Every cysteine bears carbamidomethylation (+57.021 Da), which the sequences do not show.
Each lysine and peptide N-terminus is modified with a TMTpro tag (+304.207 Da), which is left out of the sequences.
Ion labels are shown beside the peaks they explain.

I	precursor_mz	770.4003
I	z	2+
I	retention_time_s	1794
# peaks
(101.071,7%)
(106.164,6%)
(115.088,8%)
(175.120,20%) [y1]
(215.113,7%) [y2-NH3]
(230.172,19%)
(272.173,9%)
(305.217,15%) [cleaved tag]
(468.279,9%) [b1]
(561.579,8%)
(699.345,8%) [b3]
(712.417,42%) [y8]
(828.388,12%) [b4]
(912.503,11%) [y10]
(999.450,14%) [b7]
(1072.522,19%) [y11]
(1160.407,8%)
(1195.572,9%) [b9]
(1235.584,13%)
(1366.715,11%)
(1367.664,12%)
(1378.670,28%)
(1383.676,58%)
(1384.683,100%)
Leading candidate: YCAEGGGPVLGR, 99%
PTMs: only the fixed ones
Elemental formula: C60[13C]7H107N17[15N]2O20S
Error: +1.6 ppm
Bonds covered: 7 of 11
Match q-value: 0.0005
Taxon: Mus musculus
Measured neutral mass: 1538.786 Da
Order taken from the database: P8-V9, L10-G11

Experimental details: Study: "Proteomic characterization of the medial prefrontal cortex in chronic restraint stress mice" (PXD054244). The specimen is from Mus musculus. Sample conditions: material: medial prefrontal cortex. The enzyme used for digestion was trypsin. Acquired on Orbitrap Fusion Lumos.